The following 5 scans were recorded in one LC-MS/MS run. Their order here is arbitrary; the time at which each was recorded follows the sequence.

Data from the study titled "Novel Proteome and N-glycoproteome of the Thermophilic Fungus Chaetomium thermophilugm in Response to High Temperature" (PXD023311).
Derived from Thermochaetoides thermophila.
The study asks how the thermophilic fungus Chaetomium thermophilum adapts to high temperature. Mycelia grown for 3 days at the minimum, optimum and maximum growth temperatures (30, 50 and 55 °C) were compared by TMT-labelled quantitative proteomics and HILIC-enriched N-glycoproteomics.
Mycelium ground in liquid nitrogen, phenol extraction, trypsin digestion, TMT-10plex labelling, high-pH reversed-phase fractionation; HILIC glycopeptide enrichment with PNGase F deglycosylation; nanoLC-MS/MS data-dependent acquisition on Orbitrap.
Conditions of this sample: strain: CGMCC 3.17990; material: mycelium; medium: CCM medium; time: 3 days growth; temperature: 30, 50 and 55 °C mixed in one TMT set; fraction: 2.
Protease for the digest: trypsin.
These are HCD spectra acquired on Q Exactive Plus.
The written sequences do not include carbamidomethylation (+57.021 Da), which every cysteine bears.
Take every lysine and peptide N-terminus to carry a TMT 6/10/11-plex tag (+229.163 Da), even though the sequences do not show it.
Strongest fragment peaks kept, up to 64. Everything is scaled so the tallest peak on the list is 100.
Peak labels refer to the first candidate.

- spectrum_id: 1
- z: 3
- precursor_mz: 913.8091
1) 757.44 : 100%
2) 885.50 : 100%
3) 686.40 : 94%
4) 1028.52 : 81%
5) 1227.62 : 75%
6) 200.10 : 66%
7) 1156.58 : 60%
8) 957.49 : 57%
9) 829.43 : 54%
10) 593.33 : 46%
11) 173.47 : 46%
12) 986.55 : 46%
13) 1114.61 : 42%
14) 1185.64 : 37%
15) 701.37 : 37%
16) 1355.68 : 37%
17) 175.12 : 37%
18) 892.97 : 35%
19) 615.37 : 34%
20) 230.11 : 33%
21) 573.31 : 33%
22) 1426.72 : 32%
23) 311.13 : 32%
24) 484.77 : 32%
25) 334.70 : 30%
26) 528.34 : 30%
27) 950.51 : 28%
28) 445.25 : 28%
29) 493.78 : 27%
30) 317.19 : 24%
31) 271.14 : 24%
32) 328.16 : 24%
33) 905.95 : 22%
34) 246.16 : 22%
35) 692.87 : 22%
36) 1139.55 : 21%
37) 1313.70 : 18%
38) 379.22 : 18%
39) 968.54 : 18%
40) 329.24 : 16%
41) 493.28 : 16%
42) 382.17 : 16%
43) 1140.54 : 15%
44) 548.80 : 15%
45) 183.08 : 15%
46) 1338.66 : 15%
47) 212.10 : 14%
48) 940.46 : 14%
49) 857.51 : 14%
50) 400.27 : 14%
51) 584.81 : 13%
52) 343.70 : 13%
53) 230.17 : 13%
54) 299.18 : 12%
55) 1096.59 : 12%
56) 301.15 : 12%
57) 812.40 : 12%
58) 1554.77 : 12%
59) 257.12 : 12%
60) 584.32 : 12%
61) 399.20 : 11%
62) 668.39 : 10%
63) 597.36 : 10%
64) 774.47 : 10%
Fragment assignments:
175.12,y_1 +R
246.16,y_2 +A
317.19,y_3 +A
445.25,y_4 +Q
573.31,y_5 +Q
701.37,y_6 +Q
829.43,y_7 +Q
957.49,y_8 +Q
1028.52,y_9 +A
1156.58,y_10 +Q
1227.62,y_11 +A
1355.68,y_12 +Q
1426.72,y_13 +A
1554.77,y_14 +Q
329.24,b_1 +V
400.27,b_2 +A
528.34,b_3 +Q
615.37,b_4 +S
686.40,b_5 +A
757.44,b_6 +A
885.50,b_7 +Q
986.55,b_8 +T
1114.61,b_9 +Q
1185.64,b_10 +A
1313.70,b_11 +Q
299.18,y_3-H2O
812.40,y_7-NH3
940.46,y_8-NH3
1139.55,y_10-NH3
1338.66,y_12-NH3
597.36,b_4-H2O
668.39,b_5-H2O
968.54,b_8-H2O
1096.59,b_9-H2O
857.51,a_7
200.10,int. AQ
212.10,int. QT-H2O
230.11,int. QT
257.12,int. QQ
271.14,int. AAQ
301.15,int. AQT
328.16,int. QAQ
399.20,int. QAQA
230.17,intact tag
Best candidate: VAQSAAQTQAQAQAQAQQQQQAAR
Certainty: 99%
RT: 18.2 min

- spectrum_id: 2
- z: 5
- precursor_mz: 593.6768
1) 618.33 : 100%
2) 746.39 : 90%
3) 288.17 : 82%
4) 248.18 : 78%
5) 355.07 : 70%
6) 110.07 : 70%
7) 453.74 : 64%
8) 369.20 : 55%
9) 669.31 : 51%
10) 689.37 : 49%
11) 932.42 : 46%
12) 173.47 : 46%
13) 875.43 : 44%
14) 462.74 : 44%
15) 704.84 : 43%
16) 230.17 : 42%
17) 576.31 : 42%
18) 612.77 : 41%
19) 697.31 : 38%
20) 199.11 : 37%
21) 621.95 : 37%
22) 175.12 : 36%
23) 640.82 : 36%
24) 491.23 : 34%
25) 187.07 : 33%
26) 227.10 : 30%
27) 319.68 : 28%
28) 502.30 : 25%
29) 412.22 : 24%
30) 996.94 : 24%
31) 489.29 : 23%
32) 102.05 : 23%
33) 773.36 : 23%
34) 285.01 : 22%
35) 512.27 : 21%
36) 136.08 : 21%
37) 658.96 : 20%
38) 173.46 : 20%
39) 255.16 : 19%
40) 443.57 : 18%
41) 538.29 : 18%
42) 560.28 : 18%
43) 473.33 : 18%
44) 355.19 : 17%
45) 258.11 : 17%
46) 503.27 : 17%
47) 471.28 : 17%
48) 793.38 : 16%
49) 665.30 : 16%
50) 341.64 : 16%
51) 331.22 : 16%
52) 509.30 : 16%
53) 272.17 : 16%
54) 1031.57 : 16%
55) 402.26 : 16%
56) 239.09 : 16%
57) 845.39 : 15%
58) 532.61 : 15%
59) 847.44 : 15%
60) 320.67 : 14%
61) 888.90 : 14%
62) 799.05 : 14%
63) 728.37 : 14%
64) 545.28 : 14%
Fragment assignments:
175.12,y_1 +R
369.20,y_3 +HG
320.67,y_5^2 +RD
491.23,y_8^2 +PED
612.77,y_11^2 +GGE
669.31,y_12^2 +L
704.84,y_13^2 +A
773.36,y_14^2 +H
845.39,y_16^2 +GS
888.90,y_17^2 +S
932.42,y_18^2 +S
621.95,y_18^3
996.94,y_19^2 +E
697.31,y_20^3 +P
331.22,b_1 +T
402.26,b_2 +A
489.29,b_3 +S
618.33,b_4 +E
689.37,b_5 +A
746.39,b_6 +G
875.43,b_7 +E
471.28,b_3-H2O
728.37,b_6-H2O
847.44,a_7
187.07,int. GE
199.11,int. EP-CO
227.10,int. EP
258.11,int. EAG
102.05,immonium E
110.07,immonium H
230.17,intact tag
Best candidate: TASEAGEPESSGSHALGGEPEDRDHGR
Certainty: 99%
RT: 12.1 min

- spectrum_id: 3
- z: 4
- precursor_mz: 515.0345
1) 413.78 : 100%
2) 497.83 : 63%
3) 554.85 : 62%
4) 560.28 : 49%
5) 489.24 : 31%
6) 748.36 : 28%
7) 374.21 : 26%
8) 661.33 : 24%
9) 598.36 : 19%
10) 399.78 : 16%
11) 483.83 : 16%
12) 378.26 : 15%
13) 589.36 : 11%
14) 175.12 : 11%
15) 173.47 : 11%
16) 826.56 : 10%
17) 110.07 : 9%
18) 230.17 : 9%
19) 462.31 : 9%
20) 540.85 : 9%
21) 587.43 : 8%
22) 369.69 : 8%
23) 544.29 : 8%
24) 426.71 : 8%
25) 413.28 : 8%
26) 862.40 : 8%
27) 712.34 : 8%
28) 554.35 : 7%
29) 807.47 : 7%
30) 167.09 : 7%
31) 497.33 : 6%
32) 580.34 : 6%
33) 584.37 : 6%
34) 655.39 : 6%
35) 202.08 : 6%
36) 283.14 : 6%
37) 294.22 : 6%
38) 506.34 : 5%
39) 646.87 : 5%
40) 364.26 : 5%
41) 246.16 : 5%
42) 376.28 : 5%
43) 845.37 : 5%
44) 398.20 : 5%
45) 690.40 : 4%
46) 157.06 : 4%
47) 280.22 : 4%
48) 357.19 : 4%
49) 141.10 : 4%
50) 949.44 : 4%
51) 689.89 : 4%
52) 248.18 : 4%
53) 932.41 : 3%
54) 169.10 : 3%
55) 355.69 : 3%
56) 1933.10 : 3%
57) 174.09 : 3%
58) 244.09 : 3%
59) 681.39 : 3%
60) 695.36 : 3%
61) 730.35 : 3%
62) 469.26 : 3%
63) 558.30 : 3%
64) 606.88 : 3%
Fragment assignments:
175.12,y_1 +R
246.16,y_2 +A
374.21,y_3 +Q
489.24,y_4 +D
560.28,y_5 +A
661.33,y_6 +T
748.36,y_7 +S
862.40,y_8 +N
949.44,y_9 +S
587.43,b_1 +K
294.22,b_1^2
378.26,b_3^2 +PA
826.56,b_4 +A
413.78,b_4^2
462.31,b_5^2 +P
497.83,b_6^2 +A
554.85,b_7^2 +N
598.36,b_8^2 +S
655.39,b_9^2 +N
357.19,y_3-NH3
730.35,y_7-H2O
845.37,y_8-NH3
932.41,y_9-NH3
589.36,b_8-H2O^2
646.87,b_9-NH3^2
689.89,b_10-H2O^2
141.10,int. PA-CO
169.10,int. PA
174.09,int. NS-CO
202.08,int. NS
244.09,int. DQ
283.14,int. PAN
230.17,intact tag
690.40,b_10-H2O^2 13C
Best candidate: KPAAPANSNSTADQAR
Certainty: 99%
RT: 12.1 min

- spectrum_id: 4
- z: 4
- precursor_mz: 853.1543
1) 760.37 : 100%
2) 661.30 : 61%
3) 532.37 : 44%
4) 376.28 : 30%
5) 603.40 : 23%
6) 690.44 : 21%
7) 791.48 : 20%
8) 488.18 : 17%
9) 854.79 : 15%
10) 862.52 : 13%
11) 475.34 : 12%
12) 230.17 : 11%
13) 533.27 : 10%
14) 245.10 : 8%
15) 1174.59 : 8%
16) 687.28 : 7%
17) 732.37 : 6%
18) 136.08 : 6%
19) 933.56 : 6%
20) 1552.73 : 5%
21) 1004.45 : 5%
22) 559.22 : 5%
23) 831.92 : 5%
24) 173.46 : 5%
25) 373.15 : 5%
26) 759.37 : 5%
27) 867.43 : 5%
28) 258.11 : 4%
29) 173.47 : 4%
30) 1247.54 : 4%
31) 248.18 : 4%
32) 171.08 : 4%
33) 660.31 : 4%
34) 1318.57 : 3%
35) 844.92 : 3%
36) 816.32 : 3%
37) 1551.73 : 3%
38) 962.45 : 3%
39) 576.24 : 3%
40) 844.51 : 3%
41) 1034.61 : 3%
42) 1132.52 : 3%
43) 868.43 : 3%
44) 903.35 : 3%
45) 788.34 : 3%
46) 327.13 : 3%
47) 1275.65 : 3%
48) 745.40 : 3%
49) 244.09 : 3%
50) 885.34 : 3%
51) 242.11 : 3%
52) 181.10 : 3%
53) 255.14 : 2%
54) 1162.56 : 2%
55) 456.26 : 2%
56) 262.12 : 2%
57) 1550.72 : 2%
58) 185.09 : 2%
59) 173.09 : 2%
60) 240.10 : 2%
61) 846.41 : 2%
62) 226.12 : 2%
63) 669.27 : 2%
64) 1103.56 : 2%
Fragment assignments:
376.28,y_1 +K
475.34,y_2 +V
532.37,y_3 +G
603.40,y_4 +A
690.44,y_5 +S
791.48,y_6 +T
862.52,y_7 +A
933.56,y_8 +A
1034.61,y_9 +T
661.30,b_5
760.37,b_6 +V
1004.45,b_8 +PM(ox)
1132.52,b_9 +Q
1247.54,b_10 +D
1318.57,b_11 +A
844.51,y_7-H2O
173.09,int. TA
240.10,int. QE-H2O
244.09,int. QD
245.10,int. PM(ox)
258.11,int. QE
373.15,int. PM(ox)Q
488.18,int. PM(ox)QD
559.22,int. PM(ox)QDA
687.28,int. PM(ox)QDAQ
136.08,immonium Y
230.17,intact tag
Best candidate: DGSGDVPM(ox)QDAQESYTTSSSSTAATSAGVK
Certainty: 99%
RT: 20.5 min

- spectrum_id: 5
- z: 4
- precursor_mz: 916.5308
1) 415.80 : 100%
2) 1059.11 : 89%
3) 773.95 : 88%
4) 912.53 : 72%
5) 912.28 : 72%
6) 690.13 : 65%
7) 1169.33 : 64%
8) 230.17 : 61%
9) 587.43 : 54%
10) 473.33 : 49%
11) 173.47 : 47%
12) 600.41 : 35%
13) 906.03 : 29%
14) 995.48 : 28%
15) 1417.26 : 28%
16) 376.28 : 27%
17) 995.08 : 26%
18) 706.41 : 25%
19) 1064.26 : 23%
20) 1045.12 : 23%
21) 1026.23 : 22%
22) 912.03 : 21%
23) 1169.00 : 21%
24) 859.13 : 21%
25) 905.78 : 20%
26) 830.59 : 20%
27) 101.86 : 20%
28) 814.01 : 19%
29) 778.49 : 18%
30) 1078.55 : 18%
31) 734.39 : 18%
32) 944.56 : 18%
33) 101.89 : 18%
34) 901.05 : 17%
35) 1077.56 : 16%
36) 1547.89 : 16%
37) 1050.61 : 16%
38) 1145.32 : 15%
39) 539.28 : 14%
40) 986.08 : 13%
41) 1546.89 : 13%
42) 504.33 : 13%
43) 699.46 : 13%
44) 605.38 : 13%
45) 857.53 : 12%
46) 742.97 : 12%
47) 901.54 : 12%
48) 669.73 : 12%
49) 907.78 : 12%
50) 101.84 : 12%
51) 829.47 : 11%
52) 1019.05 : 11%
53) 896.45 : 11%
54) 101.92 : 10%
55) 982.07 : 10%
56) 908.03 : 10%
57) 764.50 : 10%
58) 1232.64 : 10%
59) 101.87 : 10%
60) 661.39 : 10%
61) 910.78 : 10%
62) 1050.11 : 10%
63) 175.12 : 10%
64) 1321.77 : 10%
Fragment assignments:
376.28,y_1 +K
473.33,y_2 +P
830.59,y_3 +K
415.80,y_3^2
1321.77,y_8
661.39,y_8^2
1546.89,y_10 +PQ
773.95,y_10^2
1019.05,y_15^2
1232.64,y_20^2
1026.23,y_24^3
587.43,b_1 +K
600.41,b_5^2
699.46,b_7^2 +PT
742.97,b_8^2 +S
778.49,b_9^2 +A
814.01,b_10^2 +A
857.53,b_11^2 +S
901.05,b_12^2 +S
944.56,b_13^2 +S
995.08,b_14^2 +T
1059.11,b_15^2 +Q
706.41,b_15^3
1417.26,b_22^2
1064.26,b_23^3 +K
829.47,y_11-NH3^2
986.08,b_14-H2O^2
1050.11,b_15-H2O^2
1050.61,b_15-NH3^2
912.03,prec-H2O^4
912.28,prec-NH3^4
230.17,intact tag
912.53,prec-NH3^4 13C
1547.89,y_10 13C
Best candidate: KPASKPTSAASSSTQPQSSTTDKPK
Certainty: 99%
RT: 14.0 min